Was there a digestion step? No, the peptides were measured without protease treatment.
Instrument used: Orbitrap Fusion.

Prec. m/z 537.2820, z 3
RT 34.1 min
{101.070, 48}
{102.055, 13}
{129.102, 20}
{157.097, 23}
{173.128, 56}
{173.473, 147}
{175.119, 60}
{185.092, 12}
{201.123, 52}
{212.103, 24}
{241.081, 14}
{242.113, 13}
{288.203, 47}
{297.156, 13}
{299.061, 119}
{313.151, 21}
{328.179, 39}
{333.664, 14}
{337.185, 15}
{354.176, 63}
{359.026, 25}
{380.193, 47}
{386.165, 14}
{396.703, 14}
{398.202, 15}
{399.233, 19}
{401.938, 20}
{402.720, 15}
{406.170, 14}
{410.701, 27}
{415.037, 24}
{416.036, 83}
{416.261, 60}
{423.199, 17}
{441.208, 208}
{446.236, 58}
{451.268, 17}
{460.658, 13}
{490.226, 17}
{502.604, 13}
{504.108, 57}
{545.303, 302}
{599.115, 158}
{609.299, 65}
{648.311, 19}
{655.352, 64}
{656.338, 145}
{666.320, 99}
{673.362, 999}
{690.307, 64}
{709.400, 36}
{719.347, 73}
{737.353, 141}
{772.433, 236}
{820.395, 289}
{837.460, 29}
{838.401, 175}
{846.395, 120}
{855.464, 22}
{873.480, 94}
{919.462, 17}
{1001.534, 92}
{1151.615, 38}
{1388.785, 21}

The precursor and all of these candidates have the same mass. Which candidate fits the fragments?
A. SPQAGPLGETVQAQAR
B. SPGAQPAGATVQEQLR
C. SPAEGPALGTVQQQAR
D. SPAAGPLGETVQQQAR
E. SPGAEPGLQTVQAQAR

B, that is, SPGAQPAGATVQEQLR. Matches (b and y ions) = 4 for A, 17 for B, 2 for C, 2 for D and 4 for E.

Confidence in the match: confident, 99%
Assigned peaks:
y1 +R: 175.119
y2 +L: 288.203
y3 +Q: 416.261
y4 +E: 545.303
y5 +Q: 673.362
y5^2: 337.185
y6 +V: 772.433
y7 +T: 873.480
y9 +GA: 1001.534
b2 +SP: 185.092
b3 +G: 242.113
b4 +A: 313.151
b5 +Q: 441.208
b7 +PA: 609.299
b8 +G: 666.320
b9 +A: 737.353
b10 +T: 838.401
y3-NH3: 399.233
y5-H2O: 655.352
y5-NH3: 656.338
y5-H2O^2: 328.179
y7-H2O: 855.464
y11-H2O: 1151.615
b5-H2O: 423.199
b8-H2O: 648.311
b9-H2O: 719.347
b10-H2O: 820.395
b11-H2O: 919.462
a2: 157.097
TV-CO internal: 173.128
TV internal: 201.123
AQP internal: 297.156
PGAQ internal: 354.176
QEQ internal: 386.165
PAGAT internal: 398.202
imm. Q: 101.070
imm. E: 102.055